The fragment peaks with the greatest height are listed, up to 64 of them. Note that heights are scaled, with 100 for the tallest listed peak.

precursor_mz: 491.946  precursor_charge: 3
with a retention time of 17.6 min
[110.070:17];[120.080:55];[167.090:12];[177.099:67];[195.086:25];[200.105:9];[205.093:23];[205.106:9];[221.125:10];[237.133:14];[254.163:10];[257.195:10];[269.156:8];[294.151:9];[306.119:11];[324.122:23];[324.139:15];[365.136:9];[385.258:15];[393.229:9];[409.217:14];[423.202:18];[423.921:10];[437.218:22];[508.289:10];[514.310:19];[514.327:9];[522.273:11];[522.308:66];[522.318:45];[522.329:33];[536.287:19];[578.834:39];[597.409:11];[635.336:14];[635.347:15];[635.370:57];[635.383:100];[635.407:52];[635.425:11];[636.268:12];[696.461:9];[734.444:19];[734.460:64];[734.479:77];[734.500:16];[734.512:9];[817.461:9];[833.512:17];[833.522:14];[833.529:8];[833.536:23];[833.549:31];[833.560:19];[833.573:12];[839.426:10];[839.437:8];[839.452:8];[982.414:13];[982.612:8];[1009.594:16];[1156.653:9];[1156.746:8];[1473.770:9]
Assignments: {"269.156": "y2 +IH", "522.318": "y4 +PR", "635.407": "y5 +I", "734.460": "y6 +V", "833.536": "y7 +V", "514.310": "y9²⁺ +GH", "1156.653": "y10 +E", "578.834": "y10²⁺", "635.370": "y11²⁺ +I", "423.921": "y11³⁺", "205.093": "b2 +GF", "839.437": "b8", "177.099": "a2", "294.151": "internal GHV", "393.229": "internal GHVV", "423.202": "internal EGHV", "437.218": "internal IEGH", "110.070": "immonium H", "120.080": "immonium F"}
Call: GFIEGHVVIPRIH
Assignment confidence: 0.99
Other candidates: n/a
Calculated mass: 1472.8252 Da | Bonds covered: 8 of 12 | Protein: CD44 antigen (CD44, P16070) | Protein positions: 80-92 | Protein's organism: Homo sapiens | Observed mass: 1472.816 Da | Order not fixed by the main ion series: G1-F2, G5-H6, P10-R11, I12-H13

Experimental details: Sampled organism(s): Homo sapiens. Experimental condition: run type: fraction series; strain: IHW09060; material: HLA-homozygous B lymphoblastoid cells; medium: RPMI with 15% fetal bovine serum and sodium pyruvate; extract: HLA-DQ-bound peptides (SPVL3 antibody affinity eluate); fraction: RP-HPLC fraction 21. The peptides under study were measured in the absence of a protease digestion step. Spectrometer: TripleTOF 5600.